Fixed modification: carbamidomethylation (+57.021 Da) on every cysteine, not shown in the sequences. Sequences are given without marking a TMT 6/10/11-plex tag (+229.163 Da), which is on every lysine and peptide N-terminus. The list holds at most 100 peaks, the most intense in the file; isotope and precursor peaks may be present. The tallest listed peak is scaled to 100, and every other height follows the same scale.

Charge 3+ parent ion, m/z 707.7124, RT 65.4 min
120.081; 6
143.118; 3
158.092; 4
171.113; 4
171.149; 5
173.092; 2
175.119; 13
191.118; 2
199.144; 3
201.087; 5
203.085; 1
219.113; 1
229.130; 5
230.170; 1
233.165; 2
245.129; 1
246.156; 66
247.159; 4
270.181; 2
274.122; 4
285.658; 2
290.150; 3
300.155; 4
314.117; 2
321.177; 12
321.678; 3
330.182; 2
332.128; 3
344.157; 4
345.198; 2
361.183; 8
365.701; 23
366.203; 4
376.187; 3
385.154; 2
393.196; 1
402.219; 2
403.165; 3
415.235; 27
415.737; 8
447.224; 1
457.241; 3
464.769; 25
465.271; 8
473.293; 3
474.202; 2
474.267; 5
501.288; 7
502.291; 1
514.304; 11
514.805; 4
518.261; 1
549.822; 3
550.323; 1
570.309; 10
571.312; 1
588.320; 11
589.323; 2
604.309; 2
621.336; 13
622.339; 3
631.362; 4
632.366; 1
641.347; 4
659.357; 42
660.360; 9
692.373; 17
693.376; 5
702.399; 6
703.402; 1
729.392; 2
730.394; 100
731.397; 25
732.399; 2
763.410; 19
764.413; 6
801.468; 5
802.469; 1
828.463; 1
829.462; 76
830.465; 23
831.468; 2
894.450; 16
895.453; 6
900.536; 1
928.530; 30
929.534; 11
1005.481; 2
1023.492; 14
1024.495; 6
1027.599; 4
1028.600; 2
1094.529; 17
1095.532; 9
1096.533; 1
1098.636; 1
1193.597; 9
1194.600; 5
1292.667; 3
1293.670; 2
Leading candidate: DGVSAAVVVAEMAAFLDAR
Est. probability: 0.99
Bonds covered: 18 of 18; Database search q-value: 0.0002; Measured neutral mass: 2120.115 Da; Residues the ladder does not order: none
Identified fragments: 120.08 F immonium | 143.12 internal AV-CO | 158.09 y(1)-NH3 | 171.11 internal AV | 171.15 internal VV-CO | 173.09 internal AE-CO | 175.12 y(1) | 191.12 internal AF-CO | 199.14 internal VV | 201.09 internal AE | 203.09 internal MA | 219.11 internal AF | 229.13 y(2)-NH3 | 230.17 tag ion | 246.16 y(2) | 247.16 y(2) 13C | 270.18 internal AVV | 274.12 internal MAA | 290.15 internal AAF | 300.16 internal VAE | 314.12 internal AEM-H2O | 332.13 internal AEM | 344.16 y(3)-NH3 | 345.20 b(1) | 361.18 y(3) | 376.19 internal FLD | 402.22 b(2) | 403.17 internal AEMA | 447.22 internal AFLD | 457.24 y(4)-NH3 | 473.29 a(3) | 474.27 y(4) | 501.29 b(3) | 502.29 b(3) 13C | 570.31 b(4)-H2O | 571.31 b(4)-H2O 13C | 588.32 b(4) | 589.32 b(4) 13C | 604.31 y(5)-NH3 | 621.34 y(5) | 622.34 y(5) 13C | 631.36 a(5) | 632.37 a(5) 13C | 641.35 b(5)-H2O | 659.36 b(5) | 660.36 b(5) 13C | 692.37 y(6) | 693.38 y(6) 13C | 702.40 a(6) | 703.40 a(6) 13C | 730.39 b(6) | 731.40 b(6) 13C | 732.40 b(6) 13C2 | 763.41 y(7) | 764.41 y(7) 13C | 801.47 a(7) | 802.47 a(7) 13C | 829.46 b(7) | 830.47 b(7) 13C | 831.47 b(7) 13C2 | 894.45 y(8) | 895.45 y(8) 13C | 900.54 a(8) | 928.53 b(8) | 929.53 b(8) 13C | 1005.48 y(9)-H2O | 1023.49 y(9) | 1024.50 y(9) 13C | 1027.60 b(9) | 1028.60 b(9) 13C | 1094.53 y(10) | 1095.53 y(10) 13C | 1096.53 y(10) 13C2 | 1098.64 b(10) | 1193.60 y(11) | 1194.60 y(11) 13C | 1292.67 y(12) | 1293.67 y(12) 13C

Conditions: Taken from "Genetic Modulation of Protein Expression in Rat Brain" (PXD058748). The sample was prepared from Rattus norvegicus. Proteins were subjected to digestion with trypsin. Run on Orbitrap Fusion, fragmented with HCD.